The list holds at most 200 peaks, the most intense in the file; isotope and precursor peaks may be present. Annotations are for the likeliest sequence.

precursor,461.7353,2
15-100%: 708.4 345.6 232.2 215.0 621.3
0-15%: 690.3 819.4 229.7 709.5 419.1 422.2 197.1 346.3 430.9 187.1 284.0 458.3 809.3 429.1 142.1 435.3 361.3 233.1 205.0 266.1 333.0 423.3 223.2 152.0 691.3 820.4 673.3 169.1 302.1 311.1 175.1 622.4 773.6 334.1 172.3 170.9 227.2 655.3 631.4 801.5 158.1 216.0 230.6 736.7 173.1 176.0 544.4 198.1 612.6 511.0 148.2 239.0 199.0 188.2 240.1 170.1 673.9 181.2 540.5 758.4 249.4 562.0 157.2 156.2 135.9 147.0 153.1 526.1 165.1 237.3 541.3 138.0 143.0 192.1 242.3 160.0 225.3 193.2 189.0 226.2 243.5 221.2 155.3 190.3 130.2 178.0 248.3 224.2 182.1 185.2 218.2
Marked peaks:
mz,ion
232.2,y2+
361.3,y3+
458.3,y4+
229.7,y4++
621.3,y5+
708.4,y6+
809.3,y7+
215.0,b2+
690.3,y6-H2O+
345.6,y6-H2O++
197.1,b2-H2O+
187.1,a2+
622.4,y5+ iso1
709.5,y6+ iso1
Suggested sequence: LTSYPEGR (confidence 99%)
Mods: none; Chemical formula: C40H63N11O14; Intensity explained: 71%; Bond coverage: 6 of 7; Source protein: Ribonuclease R (rnr, O32231); Order taken from the database: G7-R8

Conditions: The sample material stems from Bacillus subtilis subsp. subtilis str. 168. The protease here was trypsin. Tandem mass spectra were obtained on Q Exactive Plus. Fragment tolerance: 0.5 m/z.